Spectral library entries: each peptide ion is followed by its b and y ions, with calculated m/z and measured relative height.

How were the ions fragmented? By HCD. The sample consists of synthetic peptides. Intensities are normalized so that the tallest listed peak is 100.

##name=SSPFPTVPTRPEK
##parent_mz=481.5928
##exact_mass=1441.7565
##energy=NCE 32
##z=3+
m/z|intensidad|asignación
1171.647|1|y10
1024.579|21|y9
927.526|14|y8
826.478|16|y7
727.410|100|y6
634.854|3|y11^2+
630.357|5|y5
586.327|11|y10^2+
529.309|1|y4
512.793|88|y9^2+
464.267|3|y8^2+
419.193|1|b4
413.743|7|y7^2+
373.208|2|y3
364.208|21|y6^2+
276.155|1|y2
272.124|1|b3
265.158|1|y4^2+
187.108|1|y3^2+
175.071|18|b2
147.113|4|y1
//

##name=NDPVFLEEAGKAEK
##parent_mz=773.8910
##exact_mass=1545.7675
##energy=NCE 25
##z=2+
m/z|intensidad|asignación
1400.669|1|b13
1317.705|8|y12
1271.627|1|b12
1220.652|3|y11
1200.589|1|b11
1121.584|22|y10
1015.473|2|b9
974.515|14|y9
944.436|1|b8
861.431|13|y8
815.393|1|b7
732.389|4|y7
716.870|6|y13^2+
686.351|5|b6
659.356|100|y12^2+
603.346|3|y6
573.267|6|b5
561.295|3|y10^2+
532.309|3|y5
475.287|1|y4
426.198|6|b4
347.193|3|y3
327.130|6|b3
276.155|1|y2
230.077|5|b2
147.113|2|y1
//

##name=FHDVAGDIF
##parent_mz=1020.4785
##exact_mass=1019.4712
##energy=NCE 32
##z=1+
m/z|intensidad|asignación
873.410|6|y8
855.400|16|b8
742.315|48|b7
627.289|5|b6
570.267|21|b5
499.230|37|b4
400.162|100|b3
285.135|65|b2
//

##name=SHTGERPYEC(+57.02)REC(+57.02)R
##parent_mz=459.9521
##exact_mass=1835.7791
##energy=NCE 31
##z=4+
m/z|intensidad|asignación
756.328|1|y11^2+
727.817|1|y10^2+
663.296|1|y9^2+
585.245|14|y8^2+
583.923|4|y13^3+
554.896|1|b13^3+
538.237|100|y12^3+
536.719|2|y7^2+
529.239|2|b9^2+
512.210|1|b5
504.554|19|y11^3+
485.547|1|y10^3+
464.717|1|b8^2+
464.192|2|y3
458.539|1|b11^3+
455.187|2|y6^2+
442.533|5|y9^3+
390.666|19|y5^2+
390.499|1|y8^3+
383.167|1|b4
335.150|3|y2
334.659|1|b6^2+
326.146|2|b3
310.650|1|y4^2+
225.098|28|b2
175.119|2|y1
//

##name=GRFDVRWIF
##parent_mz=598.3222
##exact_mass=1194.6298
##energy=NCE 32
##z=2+
m/z|intensidad|asignación
982.515|26|y7
835.446|14|y6
731.395|5|b6
720.419|100|y5
621.351|6|y4
575.294|8|b5
569.811|2|y8^2+
515.783|36|b8^2+
476.225|99|b4
459.241|23|b7^2+
366.201|37|b6^2+
361.198|2|b3
279.170|9|y2
214.130|11|b2
166.086|15|y1
//

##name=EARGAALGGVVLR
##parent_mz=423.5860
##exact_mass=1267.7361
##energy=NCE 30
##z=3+
m/z|intensidad|asignación
882.479|3|b10
783.411|23|b9
726.389|9|b8
669.368|16|b7
600.383|100|y6
556.284|89|b6
543.361|30|y5
486.340|14|y4
485.247|10|b5
387.271|73|y3
357.188|3|b3
288.203|24|y2
278.646|2|b6^2+
243.674|4|y4^2+
194.139|2|y3^2+
175.119|39|y1
//